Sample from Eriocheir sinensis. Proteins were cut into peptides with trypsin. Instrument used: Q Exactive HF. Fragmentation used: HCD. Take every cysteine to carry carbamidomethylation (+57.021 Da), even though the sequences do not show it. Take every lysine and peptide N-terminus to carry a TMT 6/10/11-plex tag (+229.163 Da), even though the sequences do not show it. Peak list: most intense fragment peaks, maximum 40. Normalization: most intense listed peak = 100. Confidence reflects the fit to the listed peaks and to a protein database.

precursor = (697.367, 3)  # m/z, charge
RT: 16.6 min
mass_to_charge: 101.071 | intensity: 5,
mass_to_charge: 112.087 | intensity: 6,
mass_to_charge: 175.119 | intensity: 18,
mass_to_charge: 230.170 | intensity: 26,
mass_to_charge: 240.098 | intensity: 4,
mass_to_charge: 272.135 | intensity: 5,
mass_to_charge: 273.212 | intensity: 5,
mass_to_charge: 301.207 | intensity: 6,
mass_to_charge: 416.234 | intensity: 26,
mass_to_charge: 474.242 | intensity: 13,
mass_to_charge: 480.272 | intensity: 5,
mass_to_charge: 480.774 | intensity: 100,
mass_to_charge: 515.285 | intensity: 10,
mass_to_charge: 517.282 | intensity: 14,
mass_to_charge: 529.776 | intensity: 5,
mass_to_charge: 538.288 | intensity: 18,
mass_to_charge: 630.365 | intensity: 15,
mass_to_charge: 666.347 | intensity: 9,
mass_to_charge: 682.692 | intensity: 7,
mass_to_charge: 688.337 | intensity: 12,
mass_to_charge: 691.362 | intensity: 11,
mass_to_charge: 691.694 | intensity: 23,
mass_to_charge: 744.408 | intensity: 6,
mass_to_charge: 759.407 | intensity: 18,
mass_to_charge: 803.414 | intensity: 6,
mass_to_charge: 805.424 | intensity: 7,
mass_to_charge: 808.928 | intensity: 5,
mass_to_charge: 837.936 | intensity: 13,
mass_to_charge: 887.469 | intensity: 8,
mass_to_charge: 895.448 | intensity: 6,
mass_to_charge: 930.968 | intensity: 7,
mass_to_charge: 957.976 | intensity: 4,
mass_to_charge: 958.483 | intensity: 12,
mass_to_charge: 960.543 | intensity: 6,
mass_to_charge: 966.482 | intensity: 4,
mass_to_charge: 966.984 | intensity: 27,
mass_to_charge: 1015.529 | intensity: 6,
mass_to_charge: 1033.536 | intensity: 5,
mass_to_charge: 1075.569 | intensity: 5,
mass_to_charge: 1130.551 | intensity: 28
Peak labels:
m/z 480.774: y6++
m/z 1130.551: b8+
m/z 230.170: tag ion
m/z 416.234: b2+
m/z 691.694: prec-NH3+++
m/z 759.407: b5+
m/z 175.119: y1+
m/z 538.288: y7++
m/z 630.365: b4+
m/z 517.282: b3+
m/z 474.242: y4+
m/z 837.936: y12++
m/z 958.483: b13++
m/z 691.362: prec-H2O+++
m/z 666.347: y9++
m/z 887.469: b6+
m/z 744.408: b9++
m/z 301.207: b1+
m/z 112.087: imm R-NH3
m/z 895.448: y13++
m/z 1015.529: b7+
m/z 960.543: y6+
m/z 808.928: b10++
m/z 273.212: a1+
m/z 272.135: y2-NH3+
m/z 1075.569: y7+
m/z 101.071: imm Q
m/z 529.776: y7-NH3++
Peptide candidates:
1. ADTLEQQN(deam)KEANNR [99%]
Theoretical neutral mass: 2089.0806 Da | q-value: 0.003 | Order not fixed by the main ion series: A11-N13